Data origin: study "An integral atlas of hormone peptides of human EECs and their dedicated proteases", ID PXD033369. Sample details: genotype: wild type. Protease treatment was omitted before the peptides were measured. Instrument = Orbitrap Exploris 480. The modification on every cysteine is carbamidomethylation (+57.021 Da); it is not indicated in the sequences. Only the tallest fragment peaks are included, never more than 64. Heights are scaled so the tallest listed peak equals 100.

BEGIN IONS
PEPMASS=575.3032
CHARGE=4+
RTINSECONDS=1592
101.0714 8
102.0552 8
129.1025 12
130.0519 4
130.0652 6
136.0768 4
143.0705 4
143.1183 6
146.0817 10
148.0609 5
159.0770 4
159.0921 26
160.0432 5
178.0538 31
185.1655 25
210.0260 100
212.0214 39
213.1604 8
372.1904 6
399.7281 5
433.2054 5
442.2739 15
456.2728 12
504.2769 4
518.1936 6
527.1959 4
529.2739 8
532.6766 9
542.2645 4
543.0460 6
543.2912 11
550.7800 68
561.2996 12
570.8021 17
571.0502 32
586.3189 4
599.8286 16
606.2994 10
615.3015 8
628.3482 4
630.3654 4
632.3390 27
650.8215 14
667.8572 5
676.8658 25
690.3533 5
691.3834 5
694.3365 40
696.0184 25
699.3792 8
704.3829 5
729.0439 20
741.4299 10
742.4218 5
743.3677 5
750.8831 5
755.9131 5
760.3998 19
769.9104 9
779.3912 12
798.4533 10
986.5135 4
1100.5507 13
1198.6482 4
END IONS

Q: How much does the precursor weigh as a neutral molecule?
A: 2297.184 Da. Working: subtract the proton mass 1.00728 from the m/z, then multiply by 4.

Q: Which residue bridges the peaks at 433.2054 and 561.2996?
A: Subtraction gives 128.0942, which matches the residue mass of lysine (K) (128.0950).

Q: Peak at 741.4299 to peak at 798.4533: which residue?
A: Measured gap 57.0234 versus residue mass 57.0215: a match to glycine (G).

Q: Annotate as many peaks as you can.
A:
m/z 148.06: y1
m/z 433.21: y3
m/z 561.30: y4
m/z 632.34: y5
m/z 760.40: y6
m/z 1100.55: y9
m/z 550.78: y9^2
m/z 615.30: y10^2
m/z 650.82: y11^2
m/z 694.34: y12^2
m/z 750.88: y13^2
m/z 779.39: y14^2
m/z 696.02: y18^3
m/z 729.04: y19^3
m/z 213.16: b2
m/z 741.43: b6
m/z 798.45: b7
m/z 399.73: b7^2
m/z 456.27: b8^2
m/z 1198.65: b11
m/z 599.83: b11^2
m/z 676.87: b13^2
m/z 769.91: b14^2
m/z 130.05: y1-H2O
m/z 543.29: y4-H2O
m/z 743.37: y6-NH3
m/z 372.19: y6-NH3^2
m/z 542.26: y9-NH3^2
m/z 606.30: y10-H2O^2
m/z 667.86: b13-H2O^2
m/z 185.17: a2
m/z 570.80: precursor-H2O^4
m/z 571.05: precursor-NH3^4
m/z 159.08: int(SA)
m/z 529.27: int(DREK)
m/z 101.07: immonium Q
m/z 102.06: immonium E
m/z 159.09: immonium W

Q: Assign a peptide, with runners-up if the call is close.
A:
1) LVDREKGLSAEPGWQAKREE - 99%

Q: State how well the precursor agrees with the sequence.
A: theoretical_mz=575.3014; error=+3.2 ppm.

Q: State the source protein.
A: Chromogranin-A (CHGA, P10645), residues 210 to 229.